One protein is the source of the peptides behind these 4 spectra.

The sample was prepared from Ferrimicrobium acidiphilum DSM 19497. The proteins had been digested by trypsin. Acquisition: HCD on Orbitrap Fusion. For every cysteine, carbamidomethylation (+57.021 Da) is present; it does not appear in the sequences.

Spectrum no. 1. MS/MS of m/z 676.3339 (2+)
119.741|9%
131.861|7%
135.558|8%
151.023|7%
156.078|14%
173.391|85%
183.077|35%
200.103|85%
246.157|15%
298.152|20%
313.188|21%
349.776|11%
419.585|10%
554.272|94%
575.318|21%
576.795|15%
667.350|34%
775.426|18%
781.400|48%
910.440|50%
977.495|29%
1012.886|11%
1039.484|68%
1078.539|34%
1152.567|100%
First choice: AQLEENLGAQAAH
ID confidence: high
Peak annotations: {"156.078": "y1", "183.077": "b2-NH3", "200.103": "b2", "298.152": "y3", "313.188": "b3", "554.272": "y6", "576.795": "y11++", "667.350": "y7", "781.400": "y8", "910.440": "y9", "1039.484": "y10", "1152.567": "y11"}

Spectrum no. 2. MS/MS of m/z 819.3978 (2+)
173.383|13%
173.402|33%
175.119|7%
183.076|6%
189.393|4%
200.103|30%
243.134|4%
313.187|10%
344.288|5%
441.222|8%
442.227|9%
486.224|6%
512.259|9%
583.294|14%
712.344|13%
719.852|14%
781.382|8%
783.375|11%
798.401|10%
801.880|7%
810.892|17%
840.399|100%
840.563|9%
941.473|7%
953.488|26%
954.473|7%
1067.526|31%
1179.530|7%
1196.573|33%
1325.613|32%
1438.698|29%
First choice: AQLEENLGAQ(deam)AAHER
ID confidence: high
Peak annotations: {"175.119": "y1", "183.076": "b2-NH3", "200.103": "b2", "243.134": "internal-LE", "313.187": "b3", "441.222": "y3", "442.227": "b4", "486.224": "internal-LEEN", "512.259": "y4", "583.294": "y5", "712.344": "y6", "719.852": "y13++", "781.382": "b7-NH3", "783.375": "y7", "798.401": "b7", "810.892": "precursor-NH3++", "840.399": "y8", "953.488": "y9", "1067.526": "y10", "1179.530": "y11-NH3", "1196.573": "y11", "1325.613": "y12", "1438.698": "y13"}

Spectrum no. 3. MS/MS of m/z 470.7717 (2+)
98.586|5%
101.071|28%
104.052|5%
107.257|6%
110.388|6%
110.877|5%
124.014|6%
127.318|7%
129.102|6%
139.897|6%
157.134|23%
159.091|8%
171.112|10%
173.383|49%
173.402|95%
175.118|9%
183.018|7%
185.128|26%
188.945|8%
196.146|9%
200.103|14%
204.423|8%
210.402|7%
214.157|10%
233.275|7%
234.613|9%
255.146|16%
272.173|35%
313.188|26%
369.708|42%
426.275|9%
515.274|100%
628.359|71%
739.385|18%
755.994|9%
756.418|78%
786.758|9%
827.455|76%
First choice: IAQLGWPR
ID confidence: high
Peak annotations: {"101.071": "Imm-Q", "157.134": "a2", "159.091": "Imm-W", "171.112": "internal-LG", "175.118": "y1", "185.128": "b2", "200.103": "internal-AQ", "255.146": "y2-NH3", "272.173": "y2", "313.188": "b3", "426.275": "b4", "515.274": "y4", "628.359": "y5", "739.385": "y6-NH3", "756.418": "y6", "827.455": "y7"}

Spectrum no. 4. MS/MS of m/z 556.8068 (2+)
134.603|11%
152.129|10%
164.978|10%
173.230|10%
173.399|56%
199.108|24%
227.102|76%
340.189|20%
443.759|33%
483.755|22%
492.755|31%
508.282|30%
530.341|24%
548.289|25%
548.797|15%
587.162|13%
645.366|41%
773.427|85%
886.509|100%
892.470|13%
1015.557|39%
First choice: PEIQDNIRK
ID confidence: high
Peak annotations: {"199.108": "a2", "227.102": "b2", "340.189": "b3", "443.759": "y7++", "483.755": "b8++", "508.282": "y8++", "530.341": "y4", "548.289": "precursor-NH3++", "645.366": "y5", "773.427": "y6", "886.509": "y7", "1015.557": "y8"}

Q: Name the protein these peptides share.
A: L-glyceraldehyde 3-phosphate reductase (gpr1, A0A0D8FWV0).

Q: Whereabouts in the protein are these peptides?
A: IAQLGWPR (67-74), AQLEENLGAQAAH (291-303), AQLEENLGAQAAHER (291-305), PEIQDNIRK (308-316).

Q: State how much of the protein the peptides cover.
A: Coverage by residue: 32 of 321 (10%).